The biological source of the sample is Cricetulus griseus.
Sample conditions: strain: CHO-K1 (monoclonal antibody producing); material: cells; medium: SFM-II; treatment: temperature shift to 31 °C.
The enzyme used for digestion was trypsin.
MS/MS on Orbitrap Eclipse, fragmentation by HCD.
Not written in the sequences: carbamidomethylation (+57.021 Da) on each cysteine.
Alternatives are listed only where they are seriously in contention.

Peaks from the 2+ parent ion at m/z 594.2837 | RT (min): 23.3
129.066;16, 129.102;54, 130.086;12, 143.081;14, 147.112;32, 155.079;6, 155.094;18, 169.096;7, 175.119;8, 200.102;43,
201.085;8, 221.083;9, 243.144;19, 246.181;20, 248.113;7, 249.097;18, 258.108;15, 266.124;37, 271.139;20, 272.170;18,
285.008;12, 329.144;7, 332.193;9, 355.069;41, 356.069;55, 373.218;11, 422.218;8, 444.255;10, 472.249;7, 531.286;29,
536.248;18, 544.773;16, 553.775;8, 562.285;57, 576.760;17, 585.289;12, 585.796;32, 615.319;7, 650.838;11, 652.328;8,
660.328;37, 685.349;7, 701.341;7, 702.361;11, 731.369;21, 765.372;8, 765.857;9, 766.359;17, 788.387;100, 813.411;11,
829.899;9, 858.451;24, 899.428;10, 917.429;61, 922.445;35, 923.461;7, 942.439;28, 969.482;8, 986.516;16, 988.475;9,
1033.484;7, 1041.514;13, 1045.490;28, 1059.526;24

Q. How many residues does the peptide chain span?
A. It has 13 residues.

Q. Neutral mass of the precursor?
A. Applying (m/z − 1.00728) × 2 yields 1186.553 Da.

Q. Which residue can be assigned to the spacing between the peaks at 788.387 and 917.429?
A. A difference of 129.042 is observed; it matches glutamate (E), residue mass 129.043.

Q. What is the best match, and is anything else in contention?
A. AAGAEGAESATPR (0.99)

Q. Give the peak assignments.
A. 143.08 (b2) | 175.12 (y1) | 200.10 (b3) | 243.14 (a4) | 258.11 (internal-GAE) | 271.14 (b4) | 272.17 (y2) | 329.14 (internal-AGAE) | 373.22 (y3) | 444.26 (y4) | 531.29 (y5) | 660.33 (y6) | 731.37 (y7) | 788.39 (y8) | 917.43 (y9) | 988.48 (y10) | 1045.49 (y11)
Likely also present: KGEQELQEVK/2 at m/z 594.31, with 147.11 (y1) | 246.18 (y2) | 685.35 (b6) | 813.41 (b7) | 1041.51 (b9) | 1059.53 (y9)